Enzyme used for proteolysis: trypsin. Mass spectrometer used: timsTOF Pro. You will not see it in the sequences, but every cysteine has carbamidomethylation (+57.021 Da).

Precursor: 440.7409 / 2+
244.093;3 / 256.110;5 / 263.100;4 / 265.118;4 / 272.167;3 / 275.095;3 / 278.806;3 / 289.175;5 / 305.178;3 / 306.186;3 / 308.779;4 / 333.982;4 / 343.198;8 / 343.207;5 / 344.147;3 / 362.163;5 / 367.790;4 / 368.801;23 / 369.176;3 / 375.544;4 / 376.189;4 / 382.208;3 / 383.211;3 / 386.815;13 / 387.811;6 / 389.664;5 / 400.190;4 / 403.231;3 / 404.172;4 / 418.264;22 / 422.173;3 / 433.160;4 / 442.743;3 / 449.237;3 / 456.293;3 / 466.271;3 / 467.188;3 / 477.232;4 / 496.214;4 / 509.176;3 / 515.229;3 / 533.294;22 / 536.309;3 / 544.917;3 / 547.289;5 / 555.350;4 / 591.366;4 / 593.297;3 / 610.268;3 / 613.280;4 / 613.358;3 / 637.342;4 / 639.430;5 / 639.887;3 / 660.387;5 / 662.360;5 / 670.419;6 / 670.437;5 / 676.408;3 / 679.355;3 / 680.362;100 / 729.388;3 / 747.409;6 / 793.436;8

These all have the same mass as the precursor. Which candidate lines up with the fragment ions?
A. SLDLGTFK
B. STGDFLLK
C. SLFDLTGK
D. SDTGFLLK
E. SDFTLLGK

Final answer: C, SLFDLTGK. b and y ion matches: 2 for A, 1 for B, 5 for C, 1 for D and 1 for E.

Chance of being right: 99%
Ion assignments: y6 (680.362) | y5 (533.294) | y4 (418.264) | y7 (793.436) | y6-H2O (662.360) | int(FDLT) (477.232) | y3 (305.178)